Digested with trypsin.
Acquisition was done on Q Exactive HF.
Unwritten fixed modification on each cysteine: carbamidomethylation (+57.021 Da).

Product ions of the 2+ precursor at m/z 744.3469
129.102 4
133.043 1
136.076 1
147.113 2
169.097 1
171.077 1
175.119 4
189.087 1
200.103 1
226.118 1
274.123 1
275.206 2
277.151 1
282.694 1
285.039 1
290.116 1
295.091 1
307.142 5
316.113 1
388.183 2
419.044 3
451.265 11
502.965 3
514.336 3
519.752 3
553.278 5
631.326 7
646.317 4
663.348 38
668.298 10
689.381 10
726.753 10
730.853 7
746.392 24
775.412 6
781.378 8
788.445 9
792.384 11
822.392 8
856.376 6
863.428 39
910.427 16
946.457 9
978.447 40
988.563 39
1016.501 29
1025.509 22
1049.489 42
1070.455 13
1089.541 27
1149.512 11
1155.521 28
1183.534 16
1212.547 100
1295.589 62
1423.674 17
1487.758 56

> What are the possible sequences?
KM[Oxidation]YADAEPDYLR
How sure: 0.99

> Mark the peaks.
175.119,y1
451.265,y3
663.348,y5
792.384,y6
863.428,y7
978.447,y8
1049.489,y9
1212.547,y10
646.317,y5-17
388.183,y6-17^2+
1295.589,y11-64
316.113,DAE internal
136.076,imm(Y)

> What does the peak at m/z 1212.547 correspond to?
The ion y10 gives the peak at m/z 1212.547; it corresponds to the last 10 residues (YADAEPDYLR), charge 1+.

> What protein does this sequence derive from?
Uncharacterized protein (CHLRE_07g340200v5, A8ITK6), residues 173 to 184.

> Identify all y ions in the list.
y1, y3, y5, y6, y7, y8, y9 and y10.